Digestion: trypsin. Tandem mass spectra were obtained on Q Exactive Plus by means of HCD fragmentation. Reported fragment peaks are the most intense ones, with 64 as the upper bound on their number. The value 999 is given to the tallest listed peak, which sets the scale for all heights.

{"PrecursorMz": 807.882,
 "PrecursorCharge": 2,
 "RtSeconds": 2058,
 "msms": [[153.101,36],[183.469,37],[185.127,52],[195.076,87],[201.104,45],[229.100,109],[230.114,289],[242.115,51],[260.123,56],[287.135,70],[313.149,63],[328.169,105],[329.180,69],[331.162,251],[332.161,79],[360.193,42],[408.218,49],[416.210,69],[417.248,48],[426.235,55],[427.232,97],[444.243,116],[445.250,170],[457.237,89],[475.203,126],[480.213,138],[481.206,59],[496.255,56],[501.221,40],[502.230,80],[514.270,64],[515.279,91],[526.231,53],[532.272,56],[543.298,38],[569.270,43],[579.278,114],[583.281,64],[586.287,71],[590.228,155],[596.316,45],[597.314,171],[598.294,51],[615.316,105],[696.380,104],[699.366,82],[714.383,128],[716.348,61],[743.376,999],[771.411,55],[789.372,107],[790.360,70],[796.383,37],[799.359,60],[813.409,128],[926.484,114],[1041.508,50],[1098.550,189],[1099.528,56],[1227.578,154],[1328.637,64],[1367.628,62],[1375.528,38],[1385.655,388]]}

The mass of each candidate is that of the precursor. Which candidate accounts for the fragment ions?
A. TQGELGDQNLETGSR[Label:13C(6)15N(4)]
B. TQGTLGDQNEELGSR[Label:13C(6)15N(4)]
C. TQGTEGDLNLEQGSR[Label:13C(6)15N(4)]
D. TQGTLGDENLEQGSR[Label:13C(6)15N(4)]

(C)

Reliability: 99%
Peaks accounted for: 185.127 (y1), 329.180 (y3), 457.237 (y4), 586.287 (y5), 699.366 (y6), 813.409 (y7), 926.484 (y8), 1041.508 (y9), 1098.550 (y10), 1227.578 (y11), 1328.637 (y12), 1385.655 (y13), 230.114 (b2), 287.135 (b3), 796.383 (y7-NH3), 1367.628 (y13-H2O), 799.359 (precursor-NH3²⁺)